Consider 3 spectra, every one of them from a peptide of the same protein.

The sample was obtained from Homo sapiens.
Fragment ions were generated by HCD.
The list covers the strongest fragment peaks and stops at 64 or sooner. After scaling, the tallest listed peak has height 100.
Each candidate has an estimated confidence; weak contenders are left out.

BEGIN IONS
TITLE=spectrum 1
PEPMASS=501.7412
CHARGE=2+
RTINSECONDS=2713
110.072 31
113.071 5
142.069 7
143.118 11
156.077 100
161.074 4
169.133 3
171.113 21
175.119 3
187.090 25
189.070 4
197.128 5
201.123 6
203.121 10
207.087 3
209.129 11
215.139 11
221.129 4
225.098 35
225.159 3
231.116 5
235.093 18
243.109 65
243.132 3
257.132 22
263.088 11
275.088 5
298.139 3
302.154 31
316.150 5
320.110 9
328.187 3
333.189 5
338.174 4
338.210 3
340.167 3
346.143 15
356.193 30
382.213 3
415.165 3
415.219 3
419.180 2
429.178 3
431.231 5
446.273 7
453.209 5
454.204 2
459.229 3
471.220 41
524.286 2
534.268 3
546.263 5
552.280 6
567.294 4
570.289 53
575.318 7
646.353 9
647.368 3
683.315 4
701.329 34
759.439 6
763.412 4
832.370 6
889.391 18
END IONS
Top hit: LGMMVDLSH, firm, 99%
Interpreted peaks: 156.077 -> y1, 243.109 -> y2, 356.193 -> y3, 471.220 -> y4, 570.289 -> y5, 701.329 -> y6, 832.370 -> y7, 889.391 -> y8, 171.113 -> b2, 302.154 -> b3, 225.098 -> y2-H2O, 453.209 -> y4-H2O, 552.280 -> y5-H2O, 683.315 -> y6-H2O, 143.118 -> a2, 161.074 -> internal GM-CO, 189.070 -> internal GM, 201.123 -> internal LS, 203.121 -> internal MV-CO, 231.116 -> internal MV, 235.093 -> internal MM-CO, 263.088 -> internal MM, 298.139 -> internal DLS-H2O, 316.150 -> internal DLS, 320.110 -> internal GMM, 328.187 -> internal VDL, 346.143 -> internal MVD, 415.219 -> internal VDLS, 419.180 -> internal GMMV, 459.229 -> internal MVDL, 110.072 -> imm H

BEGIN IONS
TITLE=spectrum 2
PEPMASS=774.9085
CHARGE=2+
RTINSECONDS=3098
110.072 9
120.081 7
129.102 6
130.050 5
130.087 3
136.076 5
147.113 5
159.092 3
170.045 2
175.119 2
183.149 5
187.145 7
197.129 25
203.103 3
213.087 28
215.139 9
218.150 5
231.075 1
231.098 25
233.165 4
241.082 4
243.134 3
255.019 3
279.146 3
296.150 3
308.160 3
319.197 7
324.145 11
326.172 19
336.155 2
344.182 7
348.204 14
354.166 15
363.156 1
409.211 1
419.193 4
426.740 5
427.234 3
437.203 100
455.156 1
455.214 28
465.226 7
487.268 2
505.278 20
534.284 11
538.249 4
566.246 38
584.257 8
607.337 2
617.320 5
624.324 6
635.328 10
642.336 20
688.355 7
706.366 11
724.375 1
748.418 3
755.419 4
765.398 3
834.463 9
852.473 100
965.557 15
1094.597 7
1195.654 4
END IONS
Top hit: (pyro)-QELTEIPIHWTAK, firm, 99%
Interpreted peaks: 147.113 -> y1, 218.150 -> y2, 319.197 -> y3, 505.278 -> y4, 642.336 -> y5, 755.419 -> y6, 852.473 -> y7, 426.740 -> y7²⁺, 965.557 -> y8, 1094.597 -> y9, 1195.654 -> y10, 241.082 -> b2, 354.166 -> b3, 455.214 -> b4, 584.257 -> b5, 129.102 -> y1-H2O, 130.087 -> y1-NH3, 487.268 -> y4-H2O, 624.324 -> y5-H2O, 834.463 -> y7-H2O, 336.155 -> b3-H2O, 437.203 -> b4-H2O, 566.246 -> b5-H2O, 213.087 -> a2, 326.172 -> a3, 187.145 -> internal LT-CO, 197.129 -> internal LT-H2O, 203.103 -> internal TE-CO, 215.139 -> internal LT, 231.098 -> internal TE, 243.134 -> internal EL, 296.150 -> internal HW-CO, 324.145 -> internal HW, 344.182 -> internal ELT, 348.204 -> internal PIH, 534.284 -> internal PIHW, 635.328 -> internal PIHWT, 706.366 -> internal PIHWTA, 110.072 -> imm H, 159.092 -> imm W

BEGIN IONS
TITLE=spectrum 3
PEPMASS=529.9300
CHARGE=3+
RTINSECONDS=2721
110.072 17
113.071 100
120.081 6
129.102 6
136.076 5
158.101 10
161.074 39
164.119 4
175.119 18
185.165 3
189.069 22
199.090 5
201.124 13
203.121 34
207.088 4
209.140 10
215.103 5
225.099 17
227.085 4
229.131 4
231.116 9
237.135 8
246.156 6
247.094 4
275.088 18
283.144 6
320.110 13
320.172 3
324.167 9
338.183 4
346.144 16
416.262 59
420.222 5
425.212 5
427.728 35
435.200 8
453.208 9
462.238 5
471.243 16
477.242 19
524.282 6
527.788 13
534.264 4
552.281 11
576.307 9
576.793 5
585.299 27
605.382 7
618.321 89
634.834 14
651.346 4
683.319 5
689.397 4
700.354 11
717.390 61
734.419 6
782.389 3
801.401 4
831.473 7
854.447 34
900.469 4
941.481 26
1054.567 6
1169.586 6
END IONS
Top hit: GMMVDLSHVSDAVAR, good, 90%
Interpreted peaks: 175.119 -> y1, 246.156 -> y2, 416.262 -> y4, 618.321 -> y6, 717.390 -> y7, 854.447 -> y8, 427.728 -> y8²⁺, 941.481 -> y9, 471.243 -> y9²⁺, 1054.567 -> y10, 527.788 -> y10²⁺, 1169.586 -> y11, 585.299 -> y11²⁺, 634.834 -> y12²⁺, 700.354 -> y13²⁺, 189.069 -> b2, 320.110 -> b3, 229.131 -> y2-NH3, 462.238 -> y9-H2O²⁺, 161.074 -> a2, 201.124 -> internal LS, 203.121 -> internal MV-CO, 207.088 -> internal SH-H2O, 209.140 -> internal HV-CO, 215.103 -> internal VD, 225.099 -> internal SH, 231.116 -> internal MV, 237.135 -> internal HV, 320.172 -> internal LSH-H2O, 324.167 -> internal SHV, 338.183 -> internal LSH, 346.144 -> internal MVD, 453.208 -> internal DLSH, 110.072 -> imm H

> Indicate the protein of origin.
Dipeptidase 2 (DPEP2, Q9H4A9).

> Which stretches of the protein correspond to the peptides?
LGMMVDLSH (253-261), GMMVDLSHVSDAVAR (254-268), QELTEIPIHWTAK (443-455).

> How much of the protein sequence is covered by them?
They cover 29 of 486 residues (6%).